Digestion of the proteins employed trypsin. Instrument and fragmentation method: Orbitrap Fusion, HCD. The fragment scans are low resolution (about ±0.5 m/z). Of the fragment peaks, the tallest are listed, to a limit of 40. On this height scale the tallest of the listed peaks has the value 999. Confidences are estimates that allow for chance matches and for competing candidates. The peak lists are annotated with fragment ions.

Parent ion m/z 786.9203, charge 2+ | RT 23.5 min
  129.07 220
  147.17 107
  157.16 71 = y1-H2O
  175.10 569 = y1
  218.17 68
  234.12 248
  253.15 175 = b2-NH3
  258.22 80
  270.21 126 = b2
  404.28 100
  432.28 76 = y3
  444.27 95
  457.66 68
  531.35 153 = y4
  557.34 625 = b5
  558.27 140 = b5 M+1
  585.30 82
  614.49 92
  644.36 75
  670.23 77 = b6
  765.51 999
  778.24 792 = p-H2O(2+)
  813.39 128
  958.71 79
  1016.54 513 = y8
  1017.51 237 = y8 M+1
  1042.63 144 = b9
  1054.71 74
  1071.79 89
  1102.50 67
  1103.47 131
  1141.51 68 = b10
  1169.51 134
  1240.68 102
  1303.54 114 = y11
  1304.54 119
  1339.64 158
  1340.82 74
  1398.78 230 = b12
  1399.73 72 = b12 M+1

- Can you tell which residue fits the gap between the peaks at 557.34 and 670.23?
  Here the gap is 112.89, a match for leucine or isoleucine (L/I) with its residue mass of 113.08.

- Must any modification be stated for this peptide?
  Nope.

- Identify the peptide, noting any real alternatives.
  LRATDLDQEVKER (prob. 0.99)

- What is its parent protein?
  Cullin-associated NEDD8-dissociated protein 2 (CAND2, O75155), residues 578 to 590.

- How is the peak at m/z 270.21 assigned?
  The ion observed at m/z 270.21 is b2. It represents the first 2 residues (LR), charge 1+.

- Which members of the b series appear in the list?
  b2, b5, b6, b9, b10 and b12.